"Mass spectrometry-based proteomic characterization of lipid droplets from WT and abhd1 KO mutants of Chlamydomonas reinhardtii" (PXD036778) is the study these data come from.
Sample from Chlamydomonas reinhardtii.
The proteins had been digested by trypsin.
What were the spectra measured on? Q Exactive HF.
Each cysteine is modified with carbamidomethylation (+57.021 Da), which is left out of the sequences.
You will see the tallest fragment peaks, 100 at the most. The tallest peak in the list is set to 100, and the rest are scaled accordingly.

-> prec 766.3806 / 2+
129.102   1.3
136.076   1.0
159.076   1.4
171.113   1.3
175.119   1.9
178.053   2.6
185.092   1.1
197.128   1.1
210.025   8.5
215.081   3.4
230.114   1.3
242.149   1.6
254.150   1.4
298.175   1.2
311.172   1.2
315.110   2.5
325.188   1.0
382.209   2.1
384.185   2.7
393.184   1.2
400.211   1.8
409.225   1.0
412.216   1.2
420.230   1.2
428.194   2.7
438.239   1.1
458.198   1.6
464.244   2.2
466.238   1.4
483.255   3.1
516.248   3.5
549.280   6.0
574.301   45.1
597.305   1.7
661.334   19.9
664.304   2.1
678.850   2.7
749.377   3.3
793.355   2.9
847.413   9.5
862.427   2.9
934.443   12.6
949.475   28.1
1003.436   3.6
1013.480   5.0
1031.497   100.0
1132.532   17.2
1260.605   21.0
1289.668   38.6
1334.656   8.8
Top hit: SALGATPSWSPGCIK
Match confidence: 99%
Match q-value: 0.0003
Precursor neutral mass: 1530.747 Da
Peak labels:
| m/z | ion |
|---|---|
| 1031.497 | y9+ |
| 574.301 | y5+ |
| 1260.605 | y12+ |
| 661.334 | y6+ |
| 934.443 | y8+ |
| 847.413 | y7+ |
| 1013.480 | y9-H2O+ |
| 516.248 | y9++ |
| 483.255 | b6-H2O+ |
| 428.194 | int. WSPG |
| 315.110 | int. PGC |
| 382.209 | b5-H2O+ |
| 242.149 | int. ALG |
| 159.076 | b2+ |
| 254.150 | b3-H2O+ |
| 230.114 | int. GAT |
| 129.102 | y1-H2O+ |
| 171.113 | int. LG |
| 420.230 | y3+ |
| 311.172 | b4-H2O+ |
| 185.092 | int. PS |